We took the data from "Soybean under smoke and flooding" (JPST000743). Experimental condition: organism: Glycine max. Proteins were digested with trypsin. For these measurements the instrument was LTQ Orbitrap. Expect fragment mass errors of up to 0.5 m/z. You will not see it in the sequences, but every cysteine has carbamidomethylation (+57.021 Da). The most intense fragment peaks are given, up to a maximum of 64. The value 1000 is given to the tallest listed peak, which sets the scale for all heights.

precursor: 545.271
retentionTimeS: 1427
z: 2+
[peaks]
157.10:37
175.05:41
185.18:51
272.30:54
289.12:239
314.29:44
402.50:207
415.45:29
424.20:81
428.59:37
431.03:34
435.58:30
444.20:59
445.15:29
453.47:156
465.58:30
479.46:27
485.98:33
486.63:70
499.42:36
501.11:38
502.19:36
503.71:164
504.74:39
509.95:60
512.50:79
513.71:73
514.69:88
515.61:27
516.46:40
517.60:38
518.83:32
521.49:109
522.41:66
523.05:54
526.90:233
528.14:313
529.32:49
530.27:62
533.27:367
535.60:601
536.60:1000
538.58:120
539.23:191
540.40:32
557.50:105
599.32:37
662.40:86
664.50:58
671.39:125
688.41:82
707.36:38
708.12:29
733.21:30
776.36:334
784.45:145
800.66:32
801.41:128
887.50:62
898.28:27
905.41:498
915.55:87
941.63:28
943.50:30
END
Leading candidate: ALENEMLNR
Reliability: near certain
PTMs: none
Molecular formula: C44H76N14O16S
Observed mass: 1088.527 Da
Order not shown by the fragments: A1-L2
Ion assignments: 175.05 y1, 185.18 b2, 289.12 y2, 314.29 b3, 402.50 y3, 453.47 y7²⁺, 533.27 y4, 536.60 precursor-H2O²⁺, 539.23 b5-H2O, 557.50 b5, 662.40 y5, 671.39 b6-NH3, 688.41 b6, 776.36 y6, 784.45 b7-NH3, 801.41 b7, 905.41 y7, 915.55 b8